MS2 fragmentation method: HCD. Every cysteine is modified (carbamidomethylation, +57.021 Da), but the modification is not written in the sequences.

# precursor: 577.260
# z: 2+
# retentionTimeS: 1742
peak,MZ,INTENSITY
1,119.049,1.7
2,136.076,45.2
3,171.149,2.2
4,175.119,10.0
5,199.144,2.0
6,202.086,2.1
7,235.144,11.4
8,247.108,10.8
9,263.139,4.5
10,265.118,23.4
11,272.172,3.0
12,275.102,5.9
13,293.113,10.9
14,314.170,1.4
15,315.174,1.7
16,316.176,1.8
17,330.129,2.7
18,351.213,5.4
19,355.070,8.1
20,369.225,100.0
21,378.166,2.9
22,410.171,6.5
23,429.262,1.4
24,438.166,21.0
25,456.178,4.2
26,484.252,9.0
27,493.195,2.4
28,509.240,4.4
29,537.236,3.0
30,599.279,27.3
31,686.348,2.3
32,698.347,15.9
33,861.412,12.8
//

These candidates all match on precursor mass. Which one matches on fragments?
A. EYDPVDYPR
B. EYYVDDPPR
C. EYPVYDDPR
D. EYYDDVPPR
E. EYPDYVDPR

EYYVDDPPR, listed as B.

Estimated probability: 99%
Identified fragments: 136.076 (imm. Y) | 175.119 (y1+) | 235.144 (internal YV-CO) | 263.139 (internal YV) | 265.118 (a2+) | 272.172 (y2+) | 275.102 (b2-H2O+) | 293.113 (b2+) | 330.129 (internal VDD) | 351.213 (y3-H2O+) | 369.225 (y3+) | 378.166 (internal YVD) | 438.166 (b3-H2O+) | 456.178 (b3+) | 484.252 (y4+) | 493.195 (internal YVDD) | 537.236 (b4-H2O+) | 599.279 (y5+) | 698.347 (y6+) | 861.412 (y7+)